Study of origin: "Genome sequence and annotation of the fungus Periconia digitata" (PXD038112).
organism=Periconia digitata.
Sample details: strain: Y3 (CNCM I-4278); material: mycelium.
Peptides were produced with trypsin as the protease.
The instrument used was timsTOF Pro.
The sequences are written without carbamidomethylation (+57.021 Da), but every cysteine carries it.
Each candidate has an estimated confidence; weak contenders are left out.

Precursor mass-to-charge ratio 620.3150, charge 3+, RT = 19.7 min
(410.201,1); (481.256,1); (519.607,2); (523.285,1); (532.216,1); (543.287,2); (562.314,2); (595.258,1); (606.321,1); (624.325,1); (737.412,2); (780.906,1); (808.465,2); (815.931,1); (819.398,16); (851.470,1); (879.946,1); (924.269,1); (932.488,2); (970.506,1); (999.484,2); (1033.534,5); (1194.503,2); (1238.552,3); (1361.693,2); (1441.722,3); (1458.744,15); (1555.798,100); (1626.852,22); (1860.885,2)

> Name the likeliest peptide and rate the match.
TMAPPNTITIPCHHIR
Confidence: confident, 99%
Close rivals: none

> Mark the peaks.
562.314 y4+
819.398 y6+
410.201 y6++
932.488 y7+
1033.534 y8+
624.325 y10++
1361.693 y11+
1458.744 y12+
1555.798 y13+
1626.852 y14+
1441.722 y12-NH3+
523.285 int. PPNTI

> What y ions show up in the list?
y4, y6, y7, y8, y10, y11, y12, y13 and y14.

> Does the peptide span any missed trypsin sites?
No missed cleavages.